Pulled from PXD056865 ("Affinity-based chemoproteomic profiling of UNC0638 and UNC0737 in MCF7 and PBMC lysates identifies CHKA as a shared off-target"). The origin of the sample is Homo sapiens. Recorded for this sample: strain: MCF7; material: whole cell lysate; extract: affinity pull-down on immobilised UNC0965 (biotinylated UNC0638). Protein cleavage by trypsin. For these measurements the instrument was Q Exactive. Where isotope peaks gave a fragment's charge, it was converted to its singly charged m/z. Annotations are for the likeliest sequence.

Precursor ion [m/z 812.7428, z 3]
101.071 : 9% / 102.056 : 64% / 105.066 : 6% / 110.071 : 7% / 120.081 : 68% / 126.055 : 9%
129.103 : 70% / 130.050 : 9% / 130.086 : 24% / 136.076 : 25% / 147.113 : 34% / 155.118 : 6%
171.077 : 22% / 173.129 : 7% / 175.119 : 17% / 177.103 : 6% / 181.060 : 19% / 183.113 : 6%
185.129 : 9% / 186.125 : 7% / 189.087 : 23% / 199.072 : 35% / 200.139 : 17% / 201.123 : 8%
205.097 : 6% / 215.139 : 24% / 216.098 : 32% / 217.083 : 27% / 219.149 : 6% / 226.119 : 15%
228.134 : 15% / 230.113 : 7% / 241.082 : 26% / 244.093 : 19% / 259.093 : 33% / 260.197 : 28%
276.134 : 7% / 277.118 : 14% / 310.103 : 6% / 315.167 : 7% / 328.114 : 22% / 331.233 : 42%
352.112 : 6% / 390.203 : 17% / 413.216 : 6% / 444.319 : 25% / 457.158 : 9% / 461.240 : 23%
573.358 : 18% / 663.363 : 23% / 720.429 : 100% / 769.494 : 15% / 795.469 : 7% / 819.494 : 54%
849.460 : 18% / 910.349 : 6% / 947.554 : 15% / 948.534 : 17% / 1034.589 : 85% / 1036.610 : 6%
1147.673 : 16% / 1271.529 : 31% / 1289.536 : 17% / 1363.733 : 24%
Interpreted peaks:
- Q immonium, 101.07
- a1, 102.06
- F immonium, 120.08
- y1-H2O, 129.10
- y1-NH3, 130.09
- y1, 147.11
- int IS-CO, 173.13
- int IS-H2O, 183.11
- int IA, 185.13
- a2, 189.09
- b2-H2O, 199.07
- int NL-CO, 200.14
- int IS, 201.12
- int SQ, 216.10
- b2, 217.08
- int NL, 228.13
- int EE-H2O, 241.08
- int EN, 244.09
- int EE, 259.09
- y2, 260.20
- int FE, 277.12
- int SQV, 315.17
- b3-H2O, 328.11
- y3, 331.23
- int FEI, 390.20
- y4, 444.32
- b4-H2O, 457.16
- int FEIA, 461.24
- y5, 573.36
- y6, 720.43
- y7, 819.49
- y8, 947.55
- y9, 1034.59
- y10, 1147.67
- b11-H2O, 1271.53
- b11, 1289.54
- y12, 1363.73
Candidate: ESEEENLNKSEISQVFEIALK
Certainty: 0.99
Mods: none | Calculated monoisotopic mass: 2435.2068 Da | Bonds covered: 12 of 20 | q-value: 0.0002 | Source protein: Double-stranded RNA-binding protein Staufen homolog 1 (STAU1, O95793) | Protein positions: 175-195 | Organism: Homo sapiens | Measured neutral mass: 2435.207 Da | Stretches of unproven order: E1-S2, E3-K9, S10-E11